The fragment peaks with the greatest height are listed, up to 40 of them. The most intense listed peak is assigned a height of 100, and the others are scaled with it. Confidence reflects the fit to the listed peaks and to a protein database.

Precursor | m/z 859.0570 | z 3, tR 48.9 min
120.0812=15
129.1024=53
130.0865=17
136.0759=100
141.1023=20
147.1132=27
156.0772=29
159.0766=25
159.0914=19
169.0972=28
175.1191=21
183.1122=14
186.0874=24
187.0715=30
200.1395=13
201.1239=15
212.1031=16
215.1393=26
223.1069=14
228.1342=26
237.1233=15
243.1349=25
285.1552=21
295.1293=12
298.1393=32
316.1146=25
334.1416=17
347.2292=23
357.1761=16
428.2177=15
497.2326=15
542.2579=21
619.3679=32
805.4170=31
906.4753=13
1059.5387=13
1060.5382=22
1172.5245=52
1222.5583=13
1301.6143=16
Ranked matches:
  IENANPAESYTYSDNTGSWQSIK, 90%
Elemental formula: C111H163N29O42 | Theoretical neutral mass: 2574.1510 Da | Mass error: -0.7 ppm | Intensity explained: 65% | Backbone bonds with an ion: 9 of 22 | Measured neutral mass: 2574.149 Da | Order not shown by the fragments: I1-E2, P6-Y12, S13-N15, G17-Q20, S21-I22
Annotated peaks: y1-H2O 129.10, y1-NH3 130.09, imm(Y) 136.08, int. PA-CO 141.10, y1 147.11, int. TG 159.08, imm(W) 159.09, int. PA 169.10, int. SI-H2O 183.11, int. NA 186.09, int. SI 201.12, int. NP 212.10, a2 215.14, b2 243.13, int. PAE 298.14, y3 347.23, b3 357.18, b4 428.22, b5 542.26, y7 805.42, y8 906.48, b11-H2O 1172.52, y11 1222.56

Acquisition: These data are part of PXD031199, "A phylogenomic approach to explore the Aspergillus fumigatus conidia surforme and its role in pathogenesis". Recorded for this sample: material: conidial surface peptides (trypsin shaving); medium: potato dextrose agar. Digestion enzyme: trypsin. Source instrument: Q Exactive HF.